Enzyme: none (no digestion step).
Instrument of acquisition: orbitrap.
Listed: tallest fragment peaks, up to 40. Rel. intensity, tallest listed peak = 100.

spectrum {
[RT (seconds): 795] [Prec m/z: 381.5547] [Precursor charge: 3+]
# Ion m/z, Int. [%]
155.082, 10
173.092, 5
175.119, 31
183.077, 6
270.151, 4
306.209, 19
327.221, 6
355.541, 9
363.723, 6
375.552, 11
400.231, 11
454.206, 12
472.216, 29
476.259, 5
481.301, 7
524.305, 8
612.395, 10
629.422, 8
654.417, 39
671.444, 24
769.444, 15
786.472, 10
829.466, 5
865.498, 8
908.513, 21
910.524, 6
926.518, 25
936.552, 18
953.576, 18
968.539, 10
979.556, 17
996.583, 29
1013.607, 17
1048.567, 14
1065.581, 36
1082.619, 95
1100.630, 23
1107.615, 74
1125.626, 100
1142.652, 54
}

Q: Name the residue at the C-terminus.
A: Arginine [R].

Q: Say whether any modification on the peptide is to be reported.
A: No modifications to list.

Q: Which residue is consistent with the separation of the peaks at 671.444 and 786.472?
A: The spacing comes out at 115.028. That corresponds to aspartate (D), residue mass 115.027.

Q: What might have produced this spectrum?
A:
#1 EARDIARRR | 99%

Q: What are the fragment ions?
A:
a2+	173.09
y1+	175.12
b2-H2O+	183.08
precursor-H2O+++	375.55
b4-H2O+	454.21
b4+	472.22
b8-NH3++	476.26
y5-NH3+	654.42
y5+	671.44
y6-NH3+	769.44
y6+	786.47
b8+	968.54
y8-NH3+	996.58
y8+	1013.61
precursor+	1142.65